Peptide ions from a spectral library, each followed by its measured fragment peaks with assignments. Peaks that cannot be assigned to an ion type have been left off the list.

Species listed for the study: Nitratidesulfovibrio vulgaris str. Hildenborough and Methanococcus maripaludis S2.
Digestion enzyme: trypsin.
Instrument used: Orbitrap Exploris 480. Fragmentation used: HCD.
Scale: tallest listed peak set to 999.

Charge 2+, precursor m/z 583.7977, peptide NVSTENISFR
mz[102.0556] = 18 [imm(E)]
mz[120.0812] = 98 [imm(F)]
mz[175.1197] = 70 [y1]
mz[186.1243] = 655 [a2]
mz[214.1196] = 149 [b2]
mz[284.1234] = 19 [b3-NH3]
mz[301.1517] = 18 [b3]
mz[409.2216] = 75 [y3]
mz[522.3042] = 31 [y4]
mz[636.3495] = 112 [y5]
mz[765.3932] = 108 [y6]
mz[866.4410] = 190 [y7]
mz[935.4662] = 52 [y8-H2O]
mz[936.4548] = 31 [y8-NH3]
mz[953.4729] = 999 [y8]
Match confidence: high

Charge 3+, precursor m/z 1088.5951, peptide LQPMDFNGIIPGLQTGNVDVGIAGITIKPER
mz[120.0812] = 110 [imm(F)]
mz[175.1198] = 123 [y1]
mz[225.1247] = 100 [b2-NH3]
mz[242.1519] = 253 [b2]
mz[268.1672] = 69 [internal IPG]
mz[344.1295] = 174 [internal PMD]
mz[401.2174] = 206 [y3]
mz[491.1992] = 65 [internal PMDF]
mz[529.3148] = 117 [y4]
mz[605.2429] = 61 [internal PMDFN]
mz[662.2650] = 56 [internal PMDFNG]
mz[743.4504] = 134 [y6]
mz[913.5594] = 136 [y8]
mz[934.5190] = 54 [y18²⁺]
mz[984.5937] = 172 [y9]
mz[1008.2177] = 118 [y29³⁺]
mz[1008.5452] = 274 [y29³⁺ isotope]
mz[1059.5803] = 125 [y21-NH3²⁺]
mz[1068.1061] = 999 [y21²⁺]
mz[1124.6510] = 314 [y22²⁺]
mz[1129.5776] = 60 [b10]
mz[1154.7015] = 183 [y11]
mz[1209.6820] = 78 [y24²⁺]
mz[1253.7501] = 107 [y12]
mz[1368.7975] = 146 [y13]
mz[1511.8137] = 122 [y29²⁺]
Match confidence: high

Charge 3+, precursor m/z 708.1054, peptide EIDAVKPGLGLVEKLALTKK
mz[102.0554] = 97 [a1]
mz[129.1028] = 999 [y1-H2O]
mz[130.0870] = 147 [y1-NH3]
mz[147.1134] = 277 [y1]
mz[215.1401] = 878 [a2]
mz[225.1244] = 142 [b2-H2O]
mz[230.1507] = 93 [internal TK]
mz[243.1350] = 144 [b2]
mz[275.2094] = 97 [y2]
mz[286.1410] = 79 [internal DAV]
mz[340.1519] = 258 [b3-H2O]
mz[358.1629] = 127 [b3]
mz[376.2573] = 102 [y3]
mz[411.1898] = 241 [b4-H2O]
mz[429.1998] = 256 [b4]
mz[489.3444] = 82 [y4]
mz[510.2584] = 95 [b5-H2O]
mz[515.3403] = 102 [y9²⁺]
mz[528.2697] = 115 [b5]
mz[560.3801] = 181 [y5]
mz[627.3950] = 123 [y18³⁺]
mz[627.7277] = 168 [y18³⁺ isotope]
mz[665.0906] = 67 [y19³⁺]
mz[673.4645] = 250 [y6]
mz[702.1010] = 641 [prec-H2O³⁺]
mz[724.9691] = 105 [y14-H2O²⁺]
mz[733.9731] = 733 [y14²⁺]
mz[798.0211] = 481 [y15²⁺]
mz[801.5614] = 183 [y7]
mz[847.5582] = 150 [y16²⁺]
mz[883.0765] = 136 [y17²⁺]
mz[930.6050] = 291 [y8]
mz[940.5897] = 573 [y18²⁺]
mz[962.5337] = 76 [b10-H2O]
mz[980.5564] = 84 [b10]
mz[1029.6733] = 158 [y9]
mz[1075.6182] = 73 [b11-H2O]
mz[1093.6337] = 103 [b11]
mz[1466.9398] = 204 [y14]
Match confidence: high